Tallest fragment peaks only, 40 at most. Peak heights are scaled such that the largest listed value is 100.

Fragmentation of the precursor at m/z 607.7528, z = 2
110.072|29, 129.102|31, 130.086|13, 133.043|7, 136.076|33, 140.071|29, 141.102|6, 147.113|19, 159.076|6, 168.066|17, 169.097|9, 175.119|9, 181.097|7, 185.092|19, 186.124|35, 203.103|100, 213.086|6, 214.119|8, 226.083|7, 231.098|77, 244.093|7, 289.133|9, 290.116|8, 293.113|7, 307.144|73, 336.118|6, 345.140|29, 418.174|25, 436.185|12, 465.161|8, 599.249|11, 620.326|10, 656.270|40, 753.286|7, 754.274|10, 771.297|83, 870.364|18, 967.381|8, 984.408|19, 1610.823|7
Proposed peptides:
1) TENVN[+0.9840]GYEC[+57.0215]K (almost certain, 99%)
Share of listed intensity explained: 83% | Bond coverage: 8 of 9 | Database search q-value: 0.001 | Measured neutral mass: 1213.491 Da
What each peak is: y1-H2O (129.102), y1-NH3 (130.086), immonium C(cam) (133.043), immonium Y (136.076), y1 (147.113), NV-CO internal (186.124), a2 (203.103), b2-H2O (213.086), NV internal (214.119), EN-H2O internal (226.083), b2 (231.098), EN internal (244.093), y2-H2O (289.133), y2-NH3 (290.116), YE internal (293.113), y2 (307.144), N[+0.9840]GY internal (336.118), b3 (345.140), y3-H2O (418.174), y3 (436.185), N[+0.9840]GYE internal (465.161), y4 (599.249), y5 (656.270), y6-H2O (753.286), y6-NH3 (754.274), y6 (771.297), y7 (870.364), y8-NH3 (967.381), y8 (984.408)

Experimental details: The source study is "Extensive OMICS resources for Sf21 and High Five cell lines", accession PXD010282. The study covers Spodoptera frugiperda and Trichoplusia ni. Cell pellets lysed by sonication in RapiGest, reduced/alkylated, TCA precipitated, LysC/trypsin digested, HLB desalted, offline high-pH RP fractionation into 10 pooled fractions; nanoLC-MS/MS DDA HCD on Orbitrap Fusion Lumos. Recorded for this sample: strain: Sf21; material: cells; extract: tryptic peptides, high pH reversed-phase prefractionated; method: MaxQuant Andromeda peak list, HCD FTMS. Proteins were proteolysed with trypsin. Fragment m/z values are singly charged equivalents where a charge could be assigned, and as recorded otherwise.